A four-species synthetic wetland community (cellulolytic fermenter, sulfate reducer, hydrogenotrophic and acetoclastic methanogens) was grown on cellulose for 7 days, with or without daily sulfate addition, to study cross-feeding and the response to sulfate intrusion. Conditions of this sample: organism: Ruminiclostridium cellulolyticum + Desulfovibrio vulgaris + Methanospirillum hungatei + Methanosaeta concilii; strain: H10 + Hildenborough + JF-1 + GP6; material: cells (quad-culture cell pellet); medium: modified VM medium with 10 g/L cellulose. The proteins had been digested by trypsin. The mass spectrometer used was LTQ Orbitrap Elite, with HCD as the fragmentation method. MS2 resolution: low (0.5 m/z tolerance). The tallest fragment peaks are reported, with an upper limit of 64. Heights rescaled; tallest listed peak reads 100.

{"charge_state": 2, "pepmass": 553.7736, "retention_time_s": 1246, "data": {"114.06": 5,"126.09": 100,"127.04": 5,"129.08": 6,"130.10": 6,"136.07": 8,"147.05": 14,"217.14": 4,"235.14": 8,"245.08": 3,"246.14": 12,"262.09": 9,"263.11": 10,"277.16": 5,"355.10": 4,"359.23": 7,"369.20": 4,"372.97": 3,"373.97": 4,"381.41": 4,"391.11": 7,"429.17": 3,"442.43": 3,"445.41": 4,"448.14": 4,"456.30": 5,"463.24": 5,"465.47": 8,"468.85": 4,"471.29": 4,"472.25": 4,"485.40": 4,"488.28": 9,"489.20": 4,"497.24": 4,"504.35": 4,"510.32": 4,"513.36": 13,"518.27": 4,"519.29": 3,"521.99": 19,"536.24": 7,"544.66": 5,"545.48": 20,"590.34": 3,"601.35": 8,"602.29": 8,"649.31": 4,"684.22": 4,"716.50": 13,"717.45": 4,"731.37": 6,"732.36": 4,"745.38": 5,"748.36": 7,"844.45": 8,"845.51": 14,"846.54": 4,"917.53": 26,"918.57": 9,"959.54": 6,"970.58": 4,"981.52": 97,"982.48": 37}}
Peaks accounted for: 147.05 [y1], 246.14 [y2], 359.23 [y3], 488.28 [y4], 601.35 [y5], 716.50 [y6], 845.51 [y7], 959.54 [y8], 262.09 [b2], 391.11 [b3], 748.36 [b6], 129.08 [y1-H2O], 130.10 [y1-NH3], 245.08 [b2-NH3], 717.45 [y6 iso1], 846.54 [y7 iso1]
Top candidate: M[+15.9949]NEDIEIVK
Confidence in the match: very high, 99%
Chemical formula: C46H79N11O18S
Calculated monoisotopic mass: 1105.5325 Da
Precursor error: +0.1 ppm
Intensity explained: 20%
Bond coverage: 8 of 8
Protein match: UvrABC system protein A (Ccel_3265, B8I0Z8)
Neutral mass: 1105.533 Da